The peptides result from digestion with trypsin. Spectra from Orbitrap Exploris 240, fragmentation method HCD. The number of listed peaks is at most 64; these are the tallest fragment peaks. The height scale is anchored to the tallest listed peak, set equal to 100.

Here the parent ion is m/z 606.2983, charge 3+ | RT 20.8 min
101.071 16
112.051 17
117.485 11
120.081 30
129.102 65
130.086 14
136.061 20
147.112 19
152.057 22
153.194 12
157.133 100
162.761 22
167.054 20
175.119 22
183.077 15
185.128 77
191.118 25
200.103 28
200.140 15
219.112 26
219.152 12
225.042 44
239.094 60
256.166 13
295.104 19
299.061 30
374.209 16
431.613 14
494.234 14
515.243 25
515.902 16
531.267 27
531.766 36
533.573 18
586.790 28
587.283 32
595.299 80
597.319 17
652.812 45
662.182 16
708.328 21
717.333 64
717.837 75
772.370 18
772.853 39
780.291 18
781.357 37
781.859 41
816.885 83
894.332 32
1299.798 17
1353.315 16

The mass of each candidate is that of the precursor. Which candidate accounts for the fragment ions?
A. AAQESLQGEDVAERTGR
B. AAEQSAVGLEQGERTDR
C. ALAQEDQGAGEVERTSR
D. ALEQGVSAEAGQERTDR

The peptide is ALAQEDQGAGEVERTSR (C).

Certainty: secure
Fragment assignments: 175.119 y(1), 374.209 y(6)++, 531.267 y(10)++, 595.299 y(11)++, 652.812 y(12)++, 717.333 y(13)++, 781.357 y(14)++, 816.885 y(15)++, 185.128 b(2), 256.166 b(3), 586.790 y(11)-NH3++, 708.328 y(13)-H2O++, 772.853 y(14)-NH3++, 157.133 a(2), 200.103 AQ internal, 101.071 imm Q, 717.837 y(13)++ isotope, 781.859 y(14)++ isotope